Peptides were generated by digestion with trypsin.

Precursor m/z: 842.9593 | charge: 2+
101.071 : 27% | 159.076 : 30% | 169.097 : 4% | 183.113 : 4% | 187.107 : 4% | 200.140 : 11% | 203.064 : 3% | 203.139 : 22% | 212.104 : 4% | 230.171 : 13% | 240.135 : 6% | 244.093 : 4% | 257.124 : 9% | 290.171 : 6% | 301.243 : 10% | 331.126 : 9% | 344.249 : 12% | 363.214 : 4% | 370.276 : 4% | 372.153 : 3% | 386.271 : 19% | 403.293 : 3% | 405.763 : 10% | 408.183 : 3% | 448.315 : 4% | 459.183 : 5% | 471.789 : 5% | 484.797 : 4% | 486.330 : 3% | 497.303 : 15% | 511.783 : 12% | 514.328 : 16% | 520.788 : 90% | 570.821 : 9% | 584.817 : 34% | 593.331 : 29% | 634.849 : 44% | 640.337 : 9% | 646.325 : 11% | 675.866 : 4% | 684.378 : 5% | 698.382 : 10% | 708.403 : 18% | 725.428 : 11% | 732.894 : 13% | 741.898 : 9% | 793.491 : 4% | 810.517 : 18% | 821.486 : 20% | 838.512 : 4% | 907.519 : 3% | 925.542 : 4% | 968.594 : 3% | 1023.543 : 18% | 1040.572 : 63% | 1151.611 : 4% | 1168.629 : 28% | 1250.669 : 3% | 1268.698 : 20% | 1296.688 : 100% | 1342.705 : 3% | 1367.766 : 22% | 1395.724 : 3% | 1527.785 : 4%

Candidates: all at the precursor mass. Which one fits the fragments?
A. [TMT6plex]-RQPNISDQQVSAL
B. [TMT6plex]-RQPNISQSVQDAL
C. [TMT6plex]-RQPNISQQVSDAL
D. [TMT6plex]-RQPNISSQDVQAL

Answer A: [TMT6plex]-RQPNISDQQVSAL.

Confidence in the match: 99%
Marked peaks:
mz,ion
203.139,y2 +AL
290.171,y3 +S
386.271,b1 +[TMT6plex]-R
514.328,b2 +Q
725.428,b4 +PN
838.512,b5 +I
925.542,b6 +S
1040.572,b7 +D
520.788,b7++
1168.629,b8 +Q
584.817,b8++
1296.688,b9 +Q
698.382,b10++ +V
741.898,b11++ +S
497.303,b2-NH3
708.403,b4-NH3
821.486,b5-NH3
1023.543,b7-NH3
511.783,b7-H2O++
1151.611,b8-NH3
640.337,b9-NH3++
732.894,b11-H2O++
486.330,a2
810.517,a5
1268.698,a9
159.076,int SA
169.097,int VS-H2O
187.107,int VS
212.104,int PN
244.093,int DQ
257.124,int QQ
331.126,int SDQ
372.153,int DQQ
459.183,int SDQQ
101.071,imm(Q)
230.171,cleaved tag